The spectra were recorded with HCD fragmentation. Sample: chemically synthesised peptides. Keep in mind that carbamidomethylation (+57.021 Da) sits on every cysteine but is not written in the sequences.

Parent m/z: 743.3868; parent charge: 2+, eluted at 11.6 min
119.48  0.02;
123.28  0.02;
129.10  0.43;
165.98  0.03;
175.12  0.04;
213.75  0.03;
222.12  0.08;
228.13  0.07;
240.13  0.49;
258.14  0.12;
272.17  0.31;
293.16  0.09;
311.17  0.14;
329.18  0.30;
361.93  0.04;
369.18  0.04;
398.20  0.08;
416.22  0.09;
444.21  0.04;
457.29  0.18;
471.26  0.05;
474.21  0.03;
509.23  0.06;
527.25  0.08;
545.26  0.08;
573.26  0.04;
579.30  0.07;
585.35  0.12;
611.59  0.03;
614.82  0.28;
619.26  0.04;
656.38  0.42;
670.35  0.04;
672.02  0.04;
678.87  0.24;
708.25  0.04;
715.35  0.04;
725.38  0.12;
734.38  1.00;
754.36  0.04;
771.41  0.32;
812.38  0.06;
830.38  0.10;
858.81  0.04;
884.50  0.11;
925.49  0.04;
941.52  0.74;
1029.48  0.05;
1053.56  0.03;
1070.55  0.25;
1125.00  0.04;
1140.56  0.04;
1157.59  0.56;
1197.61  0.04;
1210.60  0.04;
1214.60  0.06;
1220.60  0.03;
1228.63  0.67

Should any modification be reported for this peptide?
No, none.

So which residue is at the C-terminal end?
Arginine, symbol R.

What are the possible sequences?
* EKASEGLDAQGKPR | 0.99

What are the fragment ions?
| m/z | ion |
|---|---|
| 175.12 | y1 |
| 240.13 | b2-H2O |
| 258.14 | b2 |
| 272.17 | y2 |
| 311.17 | b3-H2O |
| 329.18 | b3 |
| 398.20 | b4-H2O |
| 416.22 | b4 |
| 457.29 | y4 |
| 471.26 | y9 2+ |
| 527.25 | b5-H2O |
| 545.26 | b5 |
| 579.30 | y11 2+ |
| 585.35 | y5 |
| 614.82 | y12 2+ |
| 656.38 | y6 |
| 670.35 | y13-NH3 2+ |
| 678.87 | y13 2+ |
| 715.35 | b7 |
| 734.38 | precursor-H2O 2+ |
| 771.41 | y7 |
| 812.38 | b8-H2O |
| 830.38 | b8 |
| 884.50 | y8 |
| 941.52 | y9 |
| 1029.48 | b10 |
| 1070.55 | y10 |
| 1140.56 | y11-NH3 |
| 1157.59 | y11 |
| 1210.60 | y12-H2O |
| 1214.60 | b12 |
| 1228.63 | y12 |

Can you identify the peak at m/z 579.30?
m/z 579.30 is assigned as y11 2+, that is, the last 11 residues (SEGLDAQGKPR), charge 2+.

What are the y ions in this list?
y1, y2, y4, y5, y6, y7, y8, y9, y10, y11, y12 and y13.

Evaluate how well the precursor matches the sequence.
Referenced to the computed m/z of 743.3864, the error is +0.5 ppm.

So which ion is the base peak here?
You are looking at precursor-H2O 2+ at m/z 734.38, which corresponds to the whole peptide after loss of water.